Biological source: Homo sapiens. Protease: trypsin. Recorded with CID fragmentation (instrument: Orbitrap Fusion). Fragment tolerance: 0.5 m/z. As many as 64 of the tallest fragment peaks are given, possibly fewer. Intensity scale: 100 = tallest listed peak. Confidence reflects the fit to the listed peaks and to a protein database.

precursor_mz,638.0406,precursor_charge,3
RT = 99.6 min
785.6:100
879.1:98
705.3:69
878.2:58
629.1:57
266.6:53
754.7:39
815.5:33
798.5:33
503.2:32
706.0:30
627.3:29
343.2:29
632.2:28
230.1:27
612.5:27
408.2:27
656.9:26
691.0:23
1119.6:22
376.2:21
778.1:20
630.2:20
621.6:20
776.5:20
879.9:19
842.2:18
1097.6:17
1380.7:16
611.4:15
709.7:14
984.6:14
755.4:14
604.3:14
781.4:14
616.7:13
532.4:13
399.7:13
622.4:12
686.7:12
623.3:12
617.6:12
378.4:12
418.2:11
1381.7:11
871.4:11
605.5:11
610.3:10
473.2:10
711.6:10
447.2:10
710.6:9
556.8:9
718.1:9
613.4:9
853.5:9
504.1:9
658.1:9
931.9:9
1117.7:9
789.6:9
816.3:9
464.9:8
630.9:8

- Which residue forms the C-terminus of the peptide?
  K, lysine.

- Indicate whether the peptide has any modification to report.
  Yes. Reportable: a TMT 6/10/11-plex tag on the N-terminus, carbamidomethylation on C2 and a TMT 6/10/11-plex tag on K13.

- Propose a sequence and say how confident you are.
  [TMT6plex]-IC[Carbamidomethyl]PPSSLLPADRK[TMT6plex], probability 99%

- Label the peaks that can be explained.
  y2^2+ (266.6), b1 (343.2), y1 (376.2), y5^2+ (408.2), y6^2+ (464.9), b2 (503.2), b2 13C (504.1), y2 (532.4), precursor-H2O^3+ (632.2), y10^2+ (656.9), b11^2+ (691.0), y11^2+ (705.3), y12^2+ (785.6), y5-NH3 (798.5), y5 (815.5), y5 13C (816.3), b6 (871.4), b7 (984.6), b8 (1097.6), b11 (1380.7), b11 13C (1381.7)

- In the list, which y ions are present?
  y1, y2, y5, y6, y10, y11 and y12.